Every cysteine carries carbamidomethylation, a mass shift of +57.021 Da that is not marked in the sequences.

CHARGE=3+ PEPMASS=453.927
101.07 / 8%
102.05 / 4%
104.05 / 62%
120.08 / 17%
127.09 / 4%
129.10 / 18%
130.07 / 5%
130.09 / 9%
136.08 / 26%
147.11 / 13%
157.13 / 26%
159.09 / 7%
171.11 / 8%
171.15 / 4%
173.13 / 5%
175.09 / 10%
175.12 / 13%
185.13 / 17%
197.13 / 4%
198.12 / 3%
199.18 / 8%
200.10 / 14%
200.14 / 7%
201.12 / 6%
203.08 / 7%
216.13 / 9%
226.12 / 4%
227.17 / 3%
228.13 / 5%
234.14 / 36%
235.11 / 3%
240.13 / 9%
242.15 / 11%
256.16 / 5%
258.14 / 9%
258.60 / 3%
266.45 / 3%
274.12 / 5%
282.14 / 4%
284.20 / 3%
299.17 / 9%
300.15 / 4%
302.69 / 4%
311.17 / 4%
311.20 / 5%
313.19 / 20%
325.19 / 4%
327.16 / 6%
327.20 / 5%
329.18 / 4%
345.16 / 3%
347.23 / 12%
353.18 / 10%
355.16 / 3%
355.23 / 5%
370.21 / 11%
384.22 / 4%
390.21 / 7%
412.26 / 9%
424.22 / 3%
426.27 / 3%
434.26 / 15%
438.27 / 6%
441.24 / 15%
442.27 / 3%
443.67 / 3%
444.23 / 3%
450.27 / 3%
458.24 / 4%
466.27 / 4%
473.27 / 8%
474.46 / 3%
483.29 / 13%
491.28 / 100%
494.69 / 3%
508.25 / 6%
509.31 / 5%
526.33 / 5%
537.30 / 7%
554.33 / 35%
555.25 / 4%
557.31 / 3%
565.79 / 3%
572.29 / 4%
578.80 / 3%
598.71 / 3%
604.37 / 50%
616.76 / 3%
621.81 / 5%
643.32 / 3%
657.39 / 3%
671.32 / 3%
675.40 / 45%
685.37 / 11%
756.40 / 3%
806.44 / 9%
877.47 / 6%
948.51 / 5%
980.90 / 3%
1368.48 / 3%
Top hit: IAQVAAMALGSLSK (secure, 99%)
Molecular formula: C59H106N16O18S | Calculated monoisotopic mass: 1358.7592 Da | Backbone bonds with an ion: 12 of 13 | Observed mass: 1358.759 Da | Order not shown by the fragments: I1-A2
Marked peaks:
m/z 147.11: y1
m/z 234.14: y2
m/z 347.23: y3
m/z 434.26: y4
m/z 491.28: y5
m/z 604.37: y6
m/z 302.69: y6²⁺
m/z 675.40: y7
m/z 806.44: y8
m/z 877.47: y9
m/z 948.51: y10
m/z 185.13: b2
m/z 313.19: b3
m/z 412.26: b4
m/z 483.29: b5
m/z 554.33: b6
m/z 685.37: b7
m/z 756.40: b8
m/z 129.10: y1-H2O
m/z 130.09: y1-NH3
m/z 216.13: y2-H2O
m/z 473.27: y5-H2O
m/z 657.39: y7-H2O
m/z 466.27: b5-NH3
m/z 537.30: b6-NH3
m/z 157.13: a2
m/z 526.33: a6
m/z 171.11: internal-VA
m/z 173.13: internal-SL-CO
m/z 175.09: internal-AM-CO
m/z 200.10: internal-AQ
m/z 200.14: internal-QV-CO
m/z 201.12: internal-SL
m/z 203.08: internal-AM
m/z 228.13: internal-QV
m/z 240.13: internal-LGS-H2O
m/z 242.15: internal-VAA
m/z 258.14: internal-LGS
m/z 274.12: internal-AAM
m/z 299.17: internal-AQV
m/z 329.18: internal-ALGS
m/z 370.21: internal-AQVA
m/z 101.07: imm Q
m/z 104.05: imm M

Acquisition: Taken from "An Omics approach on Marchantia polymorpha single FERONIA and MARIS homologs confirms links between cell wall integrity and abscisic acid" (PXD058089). Source organism: Marchantia polymorpha. Conditions of this sample: run type: fraction series; material: thallus with rhizoids; pooled conditions: Tak-1, Tak-2, Mpfer-1, Mpmri-1; extract: strong cation exchange fractionation; fraction: SCX fraction 8. The protease here was trypsin. Fragmentation was carried out by HCD, with Q Exactive Plus as the instrument.